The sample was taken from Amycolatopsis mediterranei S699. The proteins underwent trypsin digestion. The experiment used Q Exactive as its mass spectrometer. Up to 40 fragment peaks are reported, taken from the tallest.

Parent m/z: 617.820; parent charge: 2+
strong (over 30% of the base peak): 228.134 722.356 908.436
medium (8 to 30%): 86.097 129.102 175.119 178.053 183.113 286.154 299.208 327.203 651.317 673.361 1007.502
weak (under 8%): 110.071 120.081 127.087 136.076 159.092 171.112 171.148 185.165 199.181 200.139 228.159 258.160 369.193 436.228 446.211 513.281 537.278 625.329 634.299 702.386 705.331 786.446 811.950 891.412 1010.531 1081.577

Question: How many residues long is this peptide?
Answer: A total of 11 residues.

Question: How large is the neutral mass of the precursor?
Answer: 1233.625 Da, calculated as (m/z − 1.00728) × 2.

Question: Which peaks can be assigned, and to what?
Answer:
175.119 y_1 +R
436.228 y_3 +FN
537.278 y_4 +T
651.317 y_5 +N
722.356 y_6 +A
908.436 y_7 +W
1007.502 y_8 +V
228.134 b_3 +AGV
327.203 b_4 +V
513.281 b_5 +W
634.299 y_5-NH3
705.331 y_6-NH3
891.412 y_7-NH3
446.211 y_7-NH3(2+)
200.139 a_3
299.208 a_4
258.160 int(VW-CO)
286.154 int(VW)
120.081 immonium F
159.092 immonium W

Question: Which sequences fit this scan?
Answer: AGVVWANTFNR
Reliability: very strong, 99%

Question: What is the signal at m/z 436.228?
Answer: The m/z 436.228 peak is y_3, meaning the last 3 residues (FNR), charge 1+.

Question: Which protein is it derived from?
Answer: NAD-dependent aldehyde dehydrogenase (RAM_04495, A0A9R0NRR8), residues 437 to 447.

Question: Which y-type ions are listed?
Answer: y1, y3, y4, y5, y6, y7 and y8.

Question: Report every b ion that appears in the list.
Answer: b3, b4 and b5.